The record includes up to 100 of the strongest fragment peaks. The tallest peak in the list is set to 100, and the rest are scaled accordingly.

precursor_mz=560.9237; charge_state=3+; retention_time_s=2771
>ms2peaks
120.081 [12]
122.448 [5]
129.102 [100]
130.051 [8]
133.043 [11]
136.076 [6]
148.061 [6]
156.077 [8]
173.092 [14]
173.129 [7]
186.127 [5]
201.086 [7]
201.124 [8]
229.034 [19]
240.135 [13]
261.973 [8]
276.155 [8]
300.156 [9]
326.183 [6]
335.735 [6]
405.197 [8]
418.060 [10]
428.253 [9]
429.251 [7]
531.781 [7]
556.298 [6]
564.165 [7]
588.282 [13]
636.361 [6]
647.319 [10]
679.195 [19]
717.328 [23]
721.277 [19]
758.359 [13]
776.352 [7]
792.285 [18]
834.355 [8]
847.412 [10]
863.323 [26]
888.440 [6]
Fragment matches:
148.061,y1
276.155,y2
405.197,y3
647.319,y5
776.352,y6
847.412,y7
721.277,b6
834.355,b7
130.051,y1-H2O
758.359,y6-H2O
133.043,immonium C(cam)
Rank 1: KNC[+57.0215]TC[+57.0215]GLAEELEKE
ID confidence: 99%
PTMs: carbamidomethylation on C3 and carbamidomethylation on C5
Chemical formula: C67H113N19O27S2
Precursor error: -0.1 ppm
Share of listed intensity explained: 22%
Bond coverage: 7 of 13
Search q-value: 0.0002
Residues whose order the peaks leave open: K1-G6, E10-L11

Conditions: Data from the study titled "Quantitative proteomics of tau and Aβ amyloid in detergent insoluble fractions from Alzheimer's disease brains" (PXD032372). The sample was sourced from Homo sapiens. The sample: material: frontal cortex; clinical group: Alzheimer's disease. Protease used: Lys-N. Precursors were fragmented using HCD; instrument: Orbitrap Eclipse.